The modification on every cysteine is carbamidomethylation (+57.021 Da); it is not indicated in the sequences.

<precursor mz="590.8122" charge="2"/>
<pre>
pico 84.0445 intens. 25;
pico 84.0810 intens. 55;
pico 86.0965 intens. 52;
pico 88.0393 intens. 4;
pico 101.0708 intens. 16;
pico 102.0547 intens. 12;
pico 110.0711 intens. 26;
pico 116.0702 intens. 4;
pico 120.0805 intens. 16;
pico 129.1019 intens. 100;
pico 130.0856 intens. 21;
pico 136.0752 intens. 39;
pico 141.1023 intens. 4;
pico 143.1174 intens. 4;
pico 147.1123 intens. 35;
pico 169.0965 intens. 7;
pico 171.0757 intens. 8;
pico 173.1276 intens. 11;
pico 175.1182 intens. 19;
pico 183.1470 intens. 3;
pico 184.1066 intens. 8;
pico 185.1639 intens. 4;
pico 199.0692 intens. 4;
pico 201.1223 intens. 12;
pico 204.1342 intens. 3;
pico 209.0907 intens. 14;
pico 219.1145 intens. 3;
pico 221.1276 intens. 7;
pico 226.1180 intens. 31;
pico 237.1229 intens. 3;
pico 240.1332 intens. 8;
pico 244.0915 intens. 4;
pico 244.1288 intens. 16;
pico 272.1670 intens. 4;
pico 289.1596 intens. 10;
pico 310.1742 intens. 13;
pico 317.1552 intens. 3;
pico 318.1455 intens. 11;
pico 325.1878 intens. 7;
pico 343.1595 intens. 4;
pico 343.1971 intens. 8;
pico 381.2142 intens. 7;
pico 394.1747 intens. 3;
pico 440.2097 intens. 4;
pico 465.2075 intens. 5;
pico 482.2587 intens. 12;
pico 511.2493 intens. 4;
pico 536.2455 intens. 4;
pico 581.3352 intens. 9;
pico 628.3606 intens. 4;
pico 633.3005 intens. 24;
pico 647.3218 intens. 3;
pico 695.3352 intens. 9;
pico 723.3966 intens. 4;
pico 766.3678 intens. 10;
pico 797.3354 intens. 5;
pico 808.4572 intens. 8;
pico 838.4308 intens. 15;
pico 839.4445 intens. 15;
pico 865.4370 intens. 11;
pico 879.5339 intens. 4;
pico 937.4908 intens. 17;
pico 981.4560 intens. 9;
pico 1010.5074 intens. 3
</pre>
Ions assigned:
| m/z | ion |
|---|---|
| 84.0445 | Imm-Q-NH3 |
| 84.0810 | Imm-K-NH3 |
| 86.0965 | Imm-L/I |
| 88.0393 | a1 |
| 101.0708 | Imm-Q |
| 129.1019 | y1-H2O |
| 130.0856 | y1-NH3 |
| 136.0752 | Imm-Y |
| 147.1123 | y1 |
| 226.1180 | b2-H2O |
| 244.1288 | b2 |
| 310.1742 | y2 |
| 325.1878 | b3-H2O |
| 343.1595 | VDQ internal |
| 343.1971 | b3 |
| 381.2142 | y3 |
| 440.2097 | b4-H2O |
| 482.2587 | y4 |
| 723.3966 | y6 |
| 838.4308 | y7 |
| 937.4908 | y8 |
Proposed sequence: DKVDQLTAYK
Probability: 99%
Competing matches: none found
Modifications: none | Theoretical neutral mass: 1179.6136 Da | Cleavages seen: 7 of 9 | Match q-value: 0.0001 | Protein: WH1 domain-containing protein (MEDL_30877, A0A8S3SFY1) | Protein positions: 184-193 | Organism: Mytilus edulis | Precursor neutral mass: 1179.610 Da | Residues whose order the peaks leave open: D1-K2, Q5-L6
Apparently also in the isolation window: VAM[+15.9949]VAGYGDVGK (2+), giving y2 204.1342, b3 318.1455, y7 695.3352, y8 766.3678, y9 865.4370

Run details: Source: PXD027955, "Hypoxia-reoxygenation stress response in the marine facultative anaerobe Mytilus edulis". Sample from Mytilus edulis. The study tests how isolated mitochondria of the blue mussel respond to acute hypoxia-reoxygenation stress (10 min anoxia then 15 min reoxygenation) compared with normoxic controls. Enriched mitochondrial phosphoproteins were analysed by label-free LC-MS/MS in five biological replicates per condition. Sample conditions: material: digestive gland mitochondria; extract: phosphoprotein enrichment; treatment: normoxic control. Proteins were digested with trypsin. Data acquired on Q Exactive.